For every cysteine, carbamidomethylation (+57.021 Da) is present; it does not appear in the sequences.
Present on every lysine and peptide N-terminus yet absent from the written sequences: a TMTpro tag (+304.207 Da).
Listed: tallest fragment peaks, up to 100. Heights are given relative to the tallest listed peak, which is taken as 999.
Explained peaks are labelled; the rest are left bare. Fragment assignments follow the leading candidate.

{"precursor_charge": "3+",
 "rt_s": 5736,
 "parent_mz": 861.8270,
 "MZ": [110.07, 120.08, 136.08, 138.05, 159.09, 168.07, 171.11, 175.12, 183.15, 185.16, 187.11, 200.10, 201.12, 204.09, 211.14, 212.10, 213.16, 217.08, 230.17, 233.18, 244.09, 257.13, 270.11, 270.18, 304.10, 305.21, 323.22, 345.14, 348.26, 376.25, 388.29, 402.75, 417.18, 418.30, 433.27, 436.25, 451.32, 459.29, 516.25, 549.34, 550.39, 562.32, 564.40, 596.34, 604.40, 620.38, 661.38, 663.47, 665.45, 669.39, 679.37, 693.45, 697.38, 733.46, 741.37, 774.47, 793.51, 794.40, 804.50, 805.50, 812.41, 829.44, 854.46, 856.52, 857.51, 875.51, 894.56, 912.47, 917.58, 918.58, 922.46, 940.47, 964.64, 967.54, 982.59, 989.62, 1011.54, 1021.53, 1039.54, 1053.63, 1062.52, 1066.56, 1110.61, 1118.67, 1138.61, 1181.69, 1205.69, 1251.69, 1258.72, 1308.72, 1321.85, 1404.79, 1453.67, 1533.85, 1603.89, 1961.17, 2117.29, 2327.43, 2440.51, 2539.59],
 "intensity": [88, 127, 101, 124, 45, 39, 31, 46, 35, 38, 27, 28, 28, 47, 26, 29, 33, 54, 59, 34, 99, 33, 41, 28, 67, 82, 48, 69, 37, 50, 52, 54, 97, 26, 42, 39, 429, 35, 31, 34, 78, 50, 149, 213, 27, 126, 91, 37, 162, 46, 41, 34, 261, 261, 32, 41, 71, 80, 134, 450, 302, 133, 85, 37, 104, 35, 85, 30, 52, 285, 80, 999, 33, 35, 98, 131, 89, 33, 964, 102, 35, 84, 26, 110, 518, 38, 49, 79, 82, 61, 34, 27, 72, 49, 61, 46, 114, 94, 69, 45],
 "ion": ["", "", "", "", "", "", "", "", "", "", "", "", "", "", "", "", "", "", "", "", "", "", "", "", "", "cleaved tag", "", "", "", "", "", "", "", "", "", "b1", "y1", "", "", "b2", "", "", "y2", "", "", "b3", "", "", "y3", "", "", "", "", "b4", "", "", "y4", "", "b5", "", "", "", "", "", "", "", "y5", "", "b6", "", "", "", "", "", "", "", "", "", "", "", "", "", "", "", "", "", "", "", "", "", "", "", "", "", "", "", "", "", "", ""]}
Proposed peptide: MLALALAESAQQASTQTLK
Probability: 99%
Alternatives: n/a
Modified residues: only the fixed ones
Theoretical neutral mass: 2582.4599 Da
Share of listed intensity explained: 16%
Bonds covered: 11 of 18
Observed mass: 2582.459 Da
Order taken from the database: A7-S14

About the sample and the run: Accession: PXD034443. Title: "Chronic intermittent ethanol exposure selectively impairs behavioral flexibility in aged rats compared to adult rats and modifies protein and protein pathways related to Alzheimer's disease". Sample from Rattus norvegicus. Digestion was done with trypsin. The experiment used Q Exactive HF as its mass spectrometer.